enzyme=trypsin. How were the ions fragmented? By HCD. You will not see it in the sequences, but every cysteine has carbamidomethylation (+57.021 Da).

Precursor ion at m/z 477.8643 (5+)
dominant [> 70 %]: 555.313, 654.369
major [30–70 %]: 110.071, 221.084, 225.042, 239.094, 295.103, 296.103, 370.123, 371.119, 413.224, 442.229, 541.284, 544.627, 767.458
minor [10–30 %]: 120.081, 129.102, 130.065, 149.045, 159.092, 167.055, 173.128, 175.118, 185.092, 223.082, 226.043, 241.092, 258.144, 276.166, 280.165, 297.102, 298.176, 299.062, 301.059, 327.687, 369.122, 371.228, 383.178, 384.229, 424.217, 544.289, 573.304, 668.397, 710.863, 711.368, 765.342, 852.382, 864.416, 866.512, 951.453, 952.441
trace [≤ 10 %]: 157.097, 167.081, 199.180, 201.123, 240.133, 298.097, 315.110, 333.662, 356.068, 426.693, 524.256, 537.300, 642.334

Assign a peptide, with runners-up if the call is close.
KEPSLLSPLHCWAVLLQHTR
Conf.: 0.99
Could also be: none close

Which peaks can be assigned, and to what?
110.071 immonium H, 157.097 int. PS-CO, 159.092 immonium W, 167.081 int. PS-H2O, 173.128 int. SL-CO, 175.118 y(1), 185.092 int. PS, 201.123 int. SL, 240.133 b(2)-H2O, 258.144 b(2), 276.166 y(2), 280.165 int. PSL-H2O, 298.097 int. HC, 298.176 int. PSL, 327.687 y(5)++, 384.229 y(6)++, 413.224 y(3), 424.217 b(4)-H2O, 442.229 b(4), 524.256 y(4)-NH3, 537.300 b(5)-H2O, 541.284 y(4), 544.289 y(13)+++, 544.627 y(13)+++ isotope, 555.313 b(5), 573.304 y(14)+++, 642.334 y(10)++, 654.369 y(5), 668.397 b(6), 710.863 y(11)++, 711.368 y(11)++ isotope, 767.458 y(6), 866.512 y(7)